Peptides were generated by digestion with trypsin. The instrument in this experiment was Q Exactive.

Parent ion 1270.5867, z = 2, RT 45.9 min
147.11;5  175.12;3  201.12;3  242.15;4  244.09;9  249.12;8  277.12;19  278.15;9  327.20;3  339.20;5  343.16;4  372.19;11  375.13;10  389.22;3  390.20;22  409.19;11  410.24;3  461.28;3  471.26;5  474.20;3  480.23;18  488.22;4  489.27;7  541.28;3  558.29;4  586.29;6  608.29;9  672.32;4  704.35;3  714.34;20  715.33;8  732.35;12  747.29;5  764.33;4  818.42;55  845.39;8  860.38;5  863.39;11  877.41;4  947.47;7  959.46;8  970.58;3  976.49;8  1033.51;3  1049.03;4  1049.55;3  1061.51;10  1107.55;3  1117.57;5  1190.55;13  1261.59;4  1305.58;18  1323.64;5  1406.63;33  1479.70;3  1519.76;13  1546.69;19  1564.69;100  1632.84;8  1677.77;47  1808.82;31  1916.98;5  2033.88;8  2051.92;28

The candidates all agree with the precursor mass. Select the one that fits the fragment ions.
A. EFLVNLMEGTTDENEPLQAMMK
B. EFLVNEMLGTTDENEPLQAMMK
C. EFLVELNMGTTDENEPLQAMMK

Answer: B

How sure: 99%
Ions assigned:
147.11: y1
242.15: internal-LQ
244.09: internal-NE
249.12: a2
277.12: b2
278.15: y2
327.20: internal-LVN
339.20: internal-PLQ
343.16: internal-VNE
372.19: b3-H2O
375.13: internal-NEM
390.20: b3
409.19: y3
410.24: internal-PLQA
461.28: a4
471.26: b4-H2O
474.20: internal-VNEM
480.23: y4
488.22: internal-NEML
489.27: b4
541.28: internal-PLQAM
586.29: b5-NH3
608.29: y5
672.32: internal-PLQAMM
704.35: y6-NH3
714.34: b6-H2O
715.33: b6-NH3
732.35: b6
818.42: y7
845.39: b7-H2O
863.39: b7
947.47: y8
959.46: b8-NH3
976.49: b8
1033.51: b9
1061.51: y9
1190.55: y10
1261.59: prec-H2O++
1305.58: y11
1406.63: y12
1546.69: y14-H2O
1564.69: y14
1677.77: y15
1808.82: y16
2033.88: y18-H2O
2051.92: y18